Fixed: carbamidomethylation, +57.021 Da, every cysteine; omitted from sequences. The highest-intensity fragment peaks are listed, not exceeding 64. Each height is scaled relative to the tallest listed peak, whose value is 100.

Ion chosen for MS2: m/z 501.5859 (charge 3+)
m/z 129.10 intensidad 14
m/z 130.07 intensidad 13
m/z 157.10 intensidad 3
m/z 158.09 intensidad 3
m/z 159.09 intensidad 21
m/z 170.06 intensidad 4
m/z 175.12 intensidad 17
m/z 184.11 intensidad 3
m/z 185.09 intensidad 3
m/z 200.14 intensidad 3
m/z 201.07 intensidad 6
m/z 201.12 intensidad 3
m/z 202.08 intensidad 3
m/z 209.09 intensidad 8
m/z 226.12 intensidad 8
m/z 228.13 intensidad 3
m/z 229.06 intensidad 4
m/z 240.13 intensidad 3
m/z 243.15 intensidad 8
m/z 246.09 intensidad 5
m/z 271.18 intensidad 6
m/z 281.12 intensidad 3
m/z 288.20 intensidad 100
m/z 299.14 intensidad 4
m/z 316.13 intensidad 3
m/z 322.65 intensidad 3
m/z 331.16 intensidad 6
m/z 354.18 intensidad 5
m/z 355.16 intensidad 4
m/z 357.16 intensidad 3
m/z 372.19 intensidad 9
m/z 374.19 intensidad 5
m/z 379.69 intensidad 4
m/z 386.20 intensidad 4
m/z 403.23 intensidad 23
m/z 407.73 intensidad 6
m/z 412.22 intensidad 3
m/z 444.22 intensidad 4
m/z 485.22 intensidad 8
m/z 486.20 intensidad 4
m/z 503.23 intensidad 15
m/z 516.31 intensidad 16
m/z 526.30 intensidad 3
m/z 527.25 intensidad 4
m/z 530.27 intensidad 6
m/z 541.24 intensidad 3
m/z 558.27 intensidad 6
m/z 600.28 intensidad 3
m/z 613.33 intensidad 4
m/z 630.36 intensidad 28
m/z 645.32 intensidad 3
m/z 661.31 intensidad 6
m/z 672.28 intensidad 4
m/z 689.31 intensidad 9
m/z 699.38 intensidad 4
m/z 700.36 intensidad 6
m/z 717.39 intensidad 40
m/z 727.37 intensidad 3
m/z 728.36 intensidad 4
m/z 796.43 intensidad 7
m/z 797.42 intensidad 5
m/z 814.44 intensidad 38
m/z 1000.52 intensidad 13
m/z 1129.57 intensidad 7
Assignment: MNKEWPSNLDLR (prob. 0.99)
Chemical formula: C65H103N19O20S | Error: +0.7 ppm | Share of listed intensity explained: 82% | Source protein: Carbamoyl-phosphate synthase [ammonia], mitochondrial (CPS1, P31327) | Protein positions: 829-840 | Organism: Homo sapiens | Observed mass: 1501.736 Da | Order not fixed by the main ion series: M1-N2
What each peak is: 157.10 int(PS-CO) | 158.09 y1-NH3 | 159.09 imm. W | 175.12 y1 | 185.09 int(PS) | 200.14 int(NL-CO) | 202.08 int(SN) | 228.13 int(NL) | 229.06 b2-NH3 | 243.15 int(NK) | 246.09 b2 | 271.18 y2-NH3 | 281.12 int(PSN-H2O) | 288.20 y2 | 299.14 int(PSN) | 316.13 int(EW) | 354.18 int(NKE-H2O) | 357.16 b3-NH3 | 372.19 int(NKE) | 374.19 b3 | 386.20 y3-NH3 | 403.23 y3 | 407.73 y7++ | 412.22 int(PSNL) | 444.22 int(KEW) | 485.22 b4-H2O | 486.20 b4-NH3 | 503.23 b4 | 516.31 y4 | 527.25 int(PSNLD) | 558.27 int(NKEW) | 613.33 y5-NH3 | 630.36 y5 | 661.31 a5 | 672.28 b5-NH3 | 689.31 b5 | 699.38 y6-H2O | 700.36 y6-NH3 | 717.39 y6 | 796.43 y7-H2O | 797.42 y7-NH3 | 814.44 y7 | 1000.52 y8 | 1129.57 y9

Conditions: The sample was sourced from Homo sapiens. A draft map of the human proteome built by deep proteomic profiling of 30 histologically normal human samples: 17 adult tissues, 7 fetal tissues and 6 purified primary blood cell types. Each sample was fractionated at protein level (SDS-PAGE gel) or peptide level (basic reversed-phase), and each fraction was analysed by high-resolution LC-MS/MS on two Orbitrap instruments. For these spectra the fragmentation method was HCD.